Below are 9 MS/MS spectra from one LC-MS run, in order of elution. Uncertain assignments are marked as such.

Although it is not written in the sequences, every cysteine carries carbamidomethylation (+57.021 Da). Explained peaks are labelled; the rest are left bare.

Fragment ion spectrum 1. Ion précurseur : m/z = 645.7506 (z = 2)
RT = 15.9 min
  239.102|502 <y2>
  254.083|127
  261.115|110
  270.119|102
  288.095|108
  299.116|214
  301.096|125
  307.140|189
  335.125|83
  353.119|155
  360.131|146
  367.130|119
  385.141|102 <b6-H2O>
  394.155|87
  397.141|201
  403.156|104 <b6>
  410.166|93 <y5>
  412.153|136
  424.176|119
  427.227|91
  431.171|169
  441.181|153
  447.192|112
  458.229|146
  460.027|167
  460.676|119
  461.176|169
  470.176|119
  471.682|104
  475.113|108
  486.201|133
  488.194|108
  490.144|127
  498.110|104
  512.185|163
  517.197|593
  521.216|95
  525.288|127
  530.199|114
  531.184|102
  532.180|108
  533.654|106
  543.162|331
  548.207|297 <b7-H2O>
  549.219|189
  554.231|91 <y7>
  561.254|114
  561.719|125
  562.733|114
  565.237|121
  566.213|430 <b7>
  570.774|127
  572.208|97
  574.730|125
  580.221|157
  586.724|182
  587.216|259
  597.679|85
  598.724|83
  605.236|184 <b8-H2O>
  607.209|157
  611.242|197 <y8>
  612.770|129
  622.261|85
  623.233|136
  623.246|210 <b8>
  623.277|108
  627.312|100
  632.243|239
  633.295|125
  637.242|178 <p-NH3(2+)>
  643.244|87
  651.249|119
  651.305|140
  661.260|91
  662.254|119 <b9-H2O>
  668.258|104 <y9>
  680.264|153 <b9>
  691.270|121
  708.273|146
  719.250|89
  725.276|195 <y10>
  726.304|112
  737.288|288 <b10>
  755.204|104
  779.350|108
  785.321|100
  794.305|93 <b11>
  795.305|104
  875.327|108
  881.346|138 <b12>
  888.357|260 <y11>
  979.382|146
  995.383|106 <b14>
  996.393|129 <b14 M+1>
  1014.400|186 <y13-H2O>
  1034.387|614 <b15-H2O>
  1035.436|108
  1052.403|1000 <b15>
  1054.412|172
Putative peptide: GGSGGSYGGGGSGGGYG
How sure: confident, 99%

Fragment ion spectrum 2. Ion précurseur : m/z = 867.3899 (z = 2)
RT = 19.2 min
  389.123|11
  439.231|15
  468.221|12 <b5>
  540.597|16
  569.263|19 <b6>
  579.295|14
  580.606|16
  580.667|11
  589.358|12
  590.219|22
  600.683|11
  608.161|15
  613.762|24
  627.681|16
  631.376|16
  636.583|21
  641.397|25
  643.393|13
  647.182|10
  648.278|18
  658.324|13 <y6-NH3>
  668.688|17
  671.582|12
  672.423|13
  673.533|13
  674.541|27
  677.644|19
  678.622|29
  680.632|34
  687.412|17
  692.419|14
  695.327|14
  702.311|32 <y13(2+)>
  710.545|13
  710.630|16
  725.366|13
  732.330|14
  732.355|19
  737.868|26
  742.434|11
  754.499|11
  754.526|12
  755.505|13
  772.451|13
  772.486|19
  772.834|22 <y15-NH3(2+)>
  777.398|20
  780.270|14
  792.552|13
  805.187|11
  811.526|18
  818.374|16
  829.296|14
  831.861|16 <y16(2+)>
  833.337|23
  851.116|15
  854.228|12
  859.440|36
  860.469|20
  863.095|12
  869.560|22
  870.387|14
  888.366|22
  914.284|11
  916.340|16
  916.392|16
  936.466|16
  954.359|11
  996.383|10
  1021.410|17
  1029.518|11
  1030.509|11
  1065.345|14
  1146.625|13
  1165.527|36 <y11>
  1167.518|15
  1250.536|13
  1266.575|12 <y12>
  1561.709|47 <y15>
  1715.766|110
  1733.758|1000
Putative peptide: ATSAHTCTGDGNAMALR
How sure: doubtful, 35%
Lower-ranked matches: something unlisted, leaning, 65%

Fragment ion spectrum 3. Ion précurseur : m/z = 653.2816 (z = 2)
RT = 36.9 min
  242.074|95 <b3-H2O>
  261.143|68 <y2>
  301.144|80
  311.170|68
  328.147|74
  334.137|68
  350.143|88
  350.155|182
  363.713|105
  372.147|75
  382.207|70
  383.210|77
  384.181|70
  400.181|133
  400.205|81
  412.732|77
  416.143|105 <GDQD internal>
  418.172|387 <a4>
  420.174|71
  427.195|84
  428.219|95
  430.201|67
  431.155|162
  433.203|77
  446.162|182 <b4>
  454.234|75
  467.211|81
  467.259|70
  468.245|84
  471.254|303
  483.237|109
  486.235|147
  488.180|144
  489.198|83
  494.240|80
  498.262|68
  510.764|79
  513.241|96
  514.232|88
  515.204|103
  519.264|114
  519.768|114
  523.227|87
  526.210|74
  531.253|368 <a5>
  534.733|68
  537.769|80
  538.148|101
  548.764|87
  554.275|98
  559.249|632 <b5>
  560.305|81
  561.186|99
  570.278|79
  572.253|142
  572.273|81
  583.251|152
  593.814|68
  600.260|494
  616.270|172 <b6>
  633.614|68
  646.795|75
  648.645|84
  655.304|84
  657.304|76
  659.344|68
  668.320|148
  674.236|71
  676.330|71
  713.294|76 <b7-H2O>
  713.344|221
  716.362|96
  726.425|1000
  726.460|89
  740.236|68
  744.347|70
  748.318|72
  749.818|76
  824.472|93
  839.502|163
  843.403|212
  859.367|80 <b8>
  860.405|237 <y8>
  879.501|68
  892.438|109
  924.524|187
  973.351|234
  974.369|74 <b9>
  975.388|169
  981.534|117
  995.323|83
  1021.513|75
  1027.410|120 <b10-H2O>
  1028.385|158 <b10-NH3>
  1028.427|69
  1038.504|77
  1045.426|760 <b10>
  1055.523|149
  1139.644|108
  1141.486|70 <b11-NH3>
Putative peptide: GSDWLGDQDAIE
How sure: confident, 99%

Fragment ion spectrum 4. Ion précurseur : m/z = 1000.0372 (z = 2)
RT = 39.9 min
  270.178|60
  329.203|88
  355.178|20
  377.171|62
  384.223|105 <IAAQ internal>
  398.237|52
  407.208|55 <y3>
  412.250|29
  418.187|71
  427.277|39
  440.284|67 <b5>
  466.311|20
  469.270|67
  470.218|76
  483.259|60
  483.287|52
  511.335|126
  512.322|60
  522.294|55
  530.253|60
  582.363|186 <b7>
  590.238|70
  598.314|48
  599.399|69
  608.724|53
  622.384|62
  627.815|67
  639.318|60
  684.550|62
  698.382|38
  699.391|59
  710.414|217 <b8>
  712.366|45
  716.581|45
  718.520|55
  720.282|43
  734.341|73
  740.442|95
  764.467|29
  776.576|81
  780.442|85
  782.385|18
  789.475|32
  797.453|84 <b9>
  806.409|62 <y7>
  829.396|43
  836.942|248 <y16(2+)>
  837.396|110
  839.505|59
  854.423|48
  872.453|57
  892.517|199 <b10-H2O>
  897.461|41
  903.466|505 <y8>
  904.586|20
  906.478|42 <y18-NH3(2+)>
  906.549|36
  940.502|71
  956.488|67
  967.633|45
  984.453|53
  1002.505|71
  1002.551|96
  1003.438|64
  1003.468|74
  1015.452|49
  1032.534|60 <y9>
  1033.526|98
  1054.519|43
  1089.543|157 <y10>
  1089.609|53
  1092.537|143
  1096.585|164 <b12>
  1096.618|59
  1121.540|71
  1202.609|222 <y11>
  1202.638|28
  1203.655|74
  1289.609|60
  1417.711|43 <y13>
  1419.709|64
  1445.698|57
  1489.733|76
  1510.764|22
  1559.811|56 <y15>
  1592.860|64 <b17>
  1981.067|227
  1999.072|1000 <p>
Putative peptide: AVGVIAAQSIGEPGTQLTMR
How sure: confident, 99%

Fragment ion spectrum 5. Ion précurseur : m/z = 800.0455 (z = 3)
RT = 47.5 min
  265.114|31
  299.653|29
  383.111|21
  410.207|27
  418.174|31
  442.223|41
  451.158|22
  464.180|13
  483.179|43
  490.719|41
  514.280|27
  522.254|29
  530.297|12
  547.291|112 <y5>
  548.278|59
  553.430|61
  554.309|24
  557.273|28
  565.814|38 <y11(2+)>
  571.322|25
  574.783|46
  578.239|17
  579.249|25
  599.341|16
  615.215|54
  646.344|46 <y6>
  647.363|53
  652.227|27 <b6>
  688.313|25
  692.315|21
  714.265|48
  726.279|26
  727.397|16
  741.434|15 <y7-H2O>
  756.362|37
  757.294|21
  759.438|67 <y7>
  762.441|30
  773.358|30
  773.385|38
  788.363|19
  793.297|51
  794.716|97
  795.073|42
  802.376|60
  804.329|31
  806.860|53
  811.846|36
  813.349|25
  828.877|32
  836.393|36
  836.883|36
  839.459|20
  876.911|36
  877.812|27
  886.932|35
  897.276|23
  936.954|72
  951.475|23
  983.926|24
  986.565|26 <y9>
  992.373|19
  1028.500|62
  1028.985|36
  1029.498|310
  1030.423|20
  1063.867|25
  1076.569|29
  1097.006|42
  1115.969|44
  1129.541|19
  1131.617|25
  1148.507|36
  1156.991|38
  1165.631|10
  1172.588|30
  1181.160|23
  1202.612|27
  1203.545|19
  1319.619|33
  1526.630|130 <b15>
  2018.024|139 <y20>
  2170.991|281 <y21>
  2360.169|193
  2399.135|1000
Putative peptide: LNDPSSIQGGFNSGNLLVGDISR plus a calcium ion in place of two protons (+37.947 Da), site not determined
How sure: tentative, 40%
Lower-ranked matches: something unlisted, tentative, 60%

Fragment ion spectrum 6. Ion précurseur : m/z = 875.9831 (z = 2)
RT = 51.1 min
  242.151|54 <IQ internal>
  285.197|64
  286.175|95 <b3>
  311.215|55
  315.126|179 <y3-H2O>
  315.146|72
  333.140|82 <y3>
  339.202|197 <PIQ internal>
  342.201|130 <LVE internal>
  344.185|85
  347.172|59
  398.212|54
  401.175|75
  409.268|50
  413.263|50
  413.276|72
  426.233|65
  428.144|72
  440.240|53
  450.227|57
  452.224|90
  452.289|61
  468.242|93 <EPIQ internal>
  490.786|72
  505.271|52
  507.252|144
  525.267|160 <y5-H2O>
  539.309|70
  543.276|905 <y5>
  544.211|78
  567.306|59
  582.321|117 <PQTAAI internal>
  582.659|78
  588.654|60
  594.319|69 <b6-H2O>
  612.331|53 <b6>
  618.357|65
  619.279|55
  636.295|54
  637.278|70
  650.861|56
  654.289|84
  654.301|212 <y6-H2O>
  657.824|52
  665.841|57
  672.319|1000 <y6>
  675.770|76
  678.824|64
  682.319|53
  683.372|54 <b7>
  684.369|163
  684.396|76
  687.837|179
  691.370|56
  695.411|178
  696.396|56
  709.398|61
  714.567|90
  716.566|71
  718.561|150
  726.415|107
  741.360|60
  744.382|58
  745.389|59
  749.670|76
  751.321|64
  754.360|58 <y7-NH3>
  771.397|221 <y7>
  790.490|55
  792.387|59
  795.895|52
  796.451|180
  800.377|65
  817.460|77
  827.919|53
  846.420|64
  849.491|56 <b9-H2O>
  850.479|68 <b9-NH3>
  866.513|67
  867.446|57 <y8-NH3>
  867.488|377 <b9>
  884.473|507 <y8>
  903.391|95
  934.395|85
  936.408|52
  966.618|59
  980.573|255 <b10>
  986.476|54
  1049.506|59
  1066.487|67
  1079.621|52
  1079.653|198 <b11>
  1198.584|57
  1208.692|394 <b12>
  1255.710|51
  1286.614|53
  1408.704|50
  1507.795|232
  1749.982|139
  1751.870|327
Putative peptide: AITPQTAAILVEPIQGE
How sure: confident, 99%

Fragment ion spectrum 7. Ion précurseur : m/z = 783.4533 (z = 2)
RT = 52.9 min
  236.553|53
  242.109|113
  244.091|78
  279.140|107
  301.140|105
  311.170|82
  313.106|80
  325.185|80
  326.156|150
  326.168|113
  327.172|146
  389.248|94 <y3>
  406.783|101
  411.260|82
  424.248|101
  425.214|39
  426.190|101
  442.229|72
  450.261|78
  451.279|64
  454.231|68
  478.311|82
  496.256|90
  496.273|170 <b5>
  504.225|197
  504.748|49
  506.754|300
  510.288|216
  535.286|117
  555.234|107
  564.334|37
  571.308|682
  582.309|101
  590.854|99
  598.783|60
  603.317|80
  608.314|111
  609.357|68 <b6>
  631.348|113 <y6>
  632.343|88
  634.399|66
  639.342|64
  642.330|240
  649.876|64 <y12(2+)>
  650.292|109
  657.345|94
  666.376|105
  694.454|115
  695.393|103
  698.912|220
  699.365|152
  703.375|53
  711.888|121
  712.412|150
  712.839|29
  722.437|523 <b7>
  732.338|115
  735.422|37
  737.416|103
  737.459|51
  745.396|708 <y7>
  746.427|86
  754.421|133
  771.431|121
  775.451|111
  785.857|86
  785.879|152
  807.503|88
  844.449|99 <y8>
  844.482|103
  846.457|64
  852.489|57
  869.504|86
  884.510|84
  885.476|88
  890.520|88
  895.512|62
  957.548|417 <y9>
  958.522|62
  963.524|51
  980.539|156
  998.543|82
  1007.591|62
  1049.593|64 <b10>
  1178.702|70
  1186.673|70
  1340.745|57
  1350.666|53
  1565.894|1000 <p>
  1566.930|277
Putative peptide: LGPIDILVNNAGITR
How sure: confident, 99%

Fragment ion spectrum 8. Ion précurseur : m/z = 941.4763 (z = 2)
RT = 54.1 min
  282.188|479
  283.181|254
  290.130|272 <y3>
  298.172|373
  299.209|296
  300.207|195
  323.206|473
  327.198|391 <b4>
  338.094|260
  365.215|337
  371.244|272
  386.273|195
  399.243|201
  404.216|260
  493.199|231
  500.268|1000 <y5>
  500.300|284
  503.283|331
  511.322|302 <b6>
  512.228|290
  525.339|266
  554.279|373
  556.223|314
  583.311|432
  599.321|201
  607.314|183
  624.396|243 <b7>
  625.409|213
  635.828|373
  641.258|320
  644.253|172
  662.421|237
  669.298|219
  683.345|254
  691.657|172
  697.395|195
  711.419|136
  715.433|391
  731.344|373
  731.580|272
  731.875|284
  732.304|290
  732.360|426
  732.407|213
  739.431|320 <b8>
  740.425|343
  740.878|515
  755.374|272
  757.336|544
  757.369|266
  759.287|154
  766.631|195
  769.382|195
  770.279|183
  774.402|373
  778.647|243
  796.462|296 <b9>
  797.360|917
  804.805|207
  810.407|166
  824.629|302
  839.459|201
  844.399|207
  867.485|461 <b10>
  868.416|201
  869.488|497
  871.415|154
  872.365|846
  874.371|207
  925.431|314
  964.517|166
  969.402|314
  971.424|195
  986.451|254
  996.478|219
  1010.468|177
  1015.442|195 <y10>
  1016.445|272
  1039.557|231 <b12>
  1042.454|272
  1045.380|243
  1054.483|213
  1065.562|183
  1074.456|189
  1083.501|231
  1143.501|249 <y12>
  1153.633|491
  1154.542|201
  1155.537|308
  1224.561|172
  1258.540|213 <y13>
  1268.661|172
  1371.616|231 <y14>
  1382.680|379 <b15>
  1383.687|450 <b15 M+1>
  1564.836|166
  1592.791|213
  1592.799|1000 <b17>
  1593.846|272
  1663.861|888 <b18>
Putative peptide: AVGVAILDGAGDLDDPIAAE
How sure: confident, 99%

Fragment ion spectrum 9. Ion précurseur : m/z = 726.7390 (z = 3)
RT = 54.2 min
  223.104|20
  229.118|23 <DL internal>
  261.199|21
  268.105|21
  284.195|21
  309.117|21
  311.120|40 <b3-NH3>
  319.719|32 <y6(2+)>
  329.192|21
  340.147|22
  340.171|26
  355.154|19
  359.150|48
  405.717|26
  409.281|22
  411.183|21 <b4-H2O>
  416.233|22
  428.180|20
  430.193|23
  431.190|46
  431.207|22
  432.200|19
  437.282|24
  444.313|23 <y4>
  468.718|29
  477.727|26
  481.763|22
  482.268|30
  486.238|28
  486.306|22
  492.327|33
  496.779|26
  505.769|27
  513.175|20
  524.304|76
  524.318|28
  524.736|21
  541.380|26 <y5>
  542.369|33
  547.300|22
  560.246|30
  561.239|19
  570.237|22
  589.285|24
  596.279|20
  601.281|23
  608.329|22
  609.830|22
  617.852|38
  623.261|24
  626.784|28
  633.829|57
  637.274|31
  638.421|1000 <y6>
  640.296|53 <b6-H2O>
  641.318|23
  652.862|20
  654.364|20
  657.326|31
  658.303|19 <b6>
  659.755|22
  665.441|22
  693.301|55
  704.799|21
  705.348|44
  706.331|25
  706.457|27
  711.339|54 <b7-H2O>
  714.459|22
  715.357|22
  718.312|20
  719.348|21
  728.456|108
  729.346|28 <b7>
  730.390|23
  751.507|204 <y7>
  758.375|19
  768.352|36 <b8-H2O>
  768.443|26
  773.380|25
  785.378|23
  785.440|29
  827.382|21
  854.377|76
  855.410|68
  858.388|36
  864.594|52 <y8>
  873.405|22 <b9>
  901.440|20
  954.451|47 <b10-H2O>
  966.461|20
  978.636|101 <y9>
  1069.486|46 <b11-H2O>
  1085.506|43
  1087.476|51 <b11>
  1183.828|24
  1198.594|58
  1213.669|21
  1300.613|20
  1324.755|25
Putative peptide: Q[Deamidated]TPTTQAGSVDLNLIPPALIK
How sure: fairly confident, 90%
Lower-ranked matches: QTPTTQ[Deamidated]AGSVDLNLIPPALIK, doubtful, 5%
Same sequence; the site is what is uncertain.

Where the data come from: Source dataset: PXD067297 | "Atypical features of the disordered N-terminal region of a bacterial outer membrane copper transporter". The analysed material came from Caulobacter vibrioides NA1000. The proteins had been digested by trypsin. MS used: timsTOF Pro.